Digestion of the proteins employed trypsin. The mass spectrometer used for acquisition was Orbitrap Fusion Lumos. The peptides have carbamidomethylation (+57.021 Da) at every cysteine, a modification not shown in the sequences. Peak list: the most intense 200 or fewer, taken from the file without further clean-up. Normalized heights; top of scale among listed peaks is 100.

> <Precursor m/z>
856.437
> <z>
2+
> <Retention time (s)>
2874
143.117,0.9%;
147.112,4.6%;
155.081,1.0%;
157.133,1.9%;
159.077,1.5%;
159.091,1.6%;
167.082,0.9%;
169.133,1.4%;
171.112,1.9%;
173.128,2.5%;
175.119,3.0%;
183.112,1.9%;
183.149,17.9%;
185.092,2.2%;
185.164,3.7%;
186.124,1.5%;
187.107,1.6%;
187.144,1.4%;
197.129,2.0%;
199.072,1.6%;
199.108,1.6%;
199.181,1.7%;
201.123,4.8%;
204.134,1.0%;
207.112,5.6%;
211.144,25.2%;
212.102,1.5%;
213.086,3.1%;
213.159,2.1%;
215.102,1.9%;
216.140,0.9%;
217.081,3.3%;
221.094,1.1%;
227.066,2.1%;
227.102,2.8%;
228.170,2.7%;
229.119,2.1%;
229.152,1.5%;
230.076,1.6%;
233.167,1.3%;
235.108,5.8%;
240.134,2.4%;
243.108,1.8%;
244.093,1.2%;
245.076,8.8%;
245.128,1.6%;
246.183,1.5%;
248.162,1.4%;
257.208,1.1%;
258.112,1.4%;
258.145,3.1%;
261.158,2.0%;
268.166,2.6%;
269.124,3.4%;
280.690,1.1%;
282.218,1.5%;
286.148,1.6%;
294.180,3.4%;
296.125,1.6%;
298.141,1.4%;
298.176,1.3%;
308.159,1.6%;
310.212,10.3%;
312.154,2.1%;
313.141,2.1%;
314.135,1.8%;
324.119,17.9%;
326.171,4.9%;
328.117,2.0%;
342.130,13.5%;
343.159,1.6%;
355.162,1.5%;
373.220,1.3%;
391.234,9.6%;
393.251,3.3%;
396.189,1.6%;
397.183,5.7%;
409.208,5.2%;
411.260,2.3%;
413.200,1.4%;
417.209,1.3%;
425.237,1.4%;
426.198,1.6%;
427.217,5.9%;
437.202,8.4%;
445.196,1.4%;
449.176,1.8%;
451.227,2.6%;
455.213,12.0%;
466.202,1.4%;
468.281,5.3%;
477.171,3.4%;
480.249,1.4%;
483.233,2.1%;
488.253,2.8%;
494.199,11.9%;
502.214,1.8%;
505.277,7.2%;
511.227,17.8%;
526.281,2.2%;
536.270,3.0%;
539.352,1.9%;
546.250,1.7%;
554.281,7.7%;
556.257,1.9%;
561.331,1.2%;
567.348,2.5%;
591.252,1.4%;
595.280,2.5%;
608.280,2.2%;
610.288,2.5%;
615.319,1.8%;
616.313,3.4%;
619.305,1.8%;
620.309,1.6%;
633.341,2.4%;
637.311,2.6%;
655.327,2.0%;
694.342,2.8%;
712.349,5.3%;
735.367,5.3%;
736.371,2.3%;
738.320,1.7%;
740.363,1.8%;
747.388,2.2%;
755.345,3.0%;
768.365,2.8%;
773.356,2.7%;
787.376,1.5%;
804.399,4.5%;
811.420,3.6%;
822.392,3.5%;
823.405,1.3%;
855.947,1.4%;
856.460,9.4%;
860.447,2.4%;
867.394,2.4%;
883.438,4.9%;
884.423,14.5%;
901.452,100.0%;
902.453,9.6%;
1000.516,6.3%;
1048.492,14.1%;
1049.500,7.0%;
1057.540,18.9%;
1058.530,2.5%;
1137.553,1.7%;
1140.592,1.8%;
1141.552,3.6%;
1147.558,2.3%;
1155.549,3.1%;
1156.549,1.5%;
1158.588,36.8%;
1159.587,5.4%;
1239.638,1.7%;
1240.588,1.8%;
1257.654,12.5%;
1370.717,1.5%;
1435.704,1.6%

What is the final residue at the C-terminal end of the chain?
That is lysine (K).

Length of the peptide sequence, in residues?
The peptide has 16 residues.

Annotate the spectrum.
901.45 -> y8, 1158.59 -> y11, 211.14 -> internal PL, 1057.54 -> y10, 183.15 -> internal PL-CO, 324.12 -> b3-H2O, 511.23 -> internal PGNQN, 884.42 -> y8-NH3, 342.13 -> b3, 1257.65 -> y12, 455.21 -> b4, 310.21 -> internal PLV, 391.23 -> y3, 902.45 -> y8 isotope, 245.08 -> b2, 437.20 -> b4-H2O, 554.28 -> b5, 505.28 -> y4, 1000.52 -> y9, 427.22 -> a4, 397.18 -> internal PGNQ, 1159.59 -> y11 isotope, 468.28 -> internal PLVTG, 712.35 -> b7, 326.17 -> internal DPL, 201.12 -> internal VT, 147.11 -> y1, 804.40 -> y7, 185.16 -> internal LV-CO, 811.42 -> b8, 1141.55 -> y11-NH3, 294.18 -> y2, 616.31 -> y5-NH3, 269.12 -> internal PGN, 217.08 -> a2, 213.09 -> internal DP, 258.15 -> internal VTG, 536.27 -> b5-H2O, 694.34 -> b7-H2O, 488.25 -> y4-NH3, 637.31 -> b6-H2O, 451.23 -> y8^2+, 173.13 -> internal VT-CO, 567.35 -> internal PLVTGV, 240.13 -> internal VTG-H2O, 633.34 -> y5, 411.26 -> internal PLVT, 185.09 -> internal DP-CO, 608.28 -> internal PGNQNP, 227.07 -> b2-H2O, 213.16 -> internal LV, 197.13 -> internal VP, 655.33 -> b6, 183.11 -> internal VT-H2O, 314.14 -> a3, 243.11 -> internal NQ, 1239.64 -> y12-H2O, 245.13 -> internal PF, 212.10 -> internal NP, 159.08 -> internal TG, 787.38 -> y7-NH3, 169.13 -> internal VP-CO, 425.24 -> internal DPLV, 373.22 -> y3-H2O, 155.08 -> internal PG

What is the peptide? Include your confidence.
EDPLVTGVPGNQNPFK, 0.99

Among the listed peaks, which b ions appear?
b2, b3, b4, b5, b6, b7 and b8.

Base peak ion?
m/z 901.452 = y8; the last 8 residues (PGNQNPFK), charge 1+.

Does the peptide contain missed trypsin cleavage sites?
No site was missed.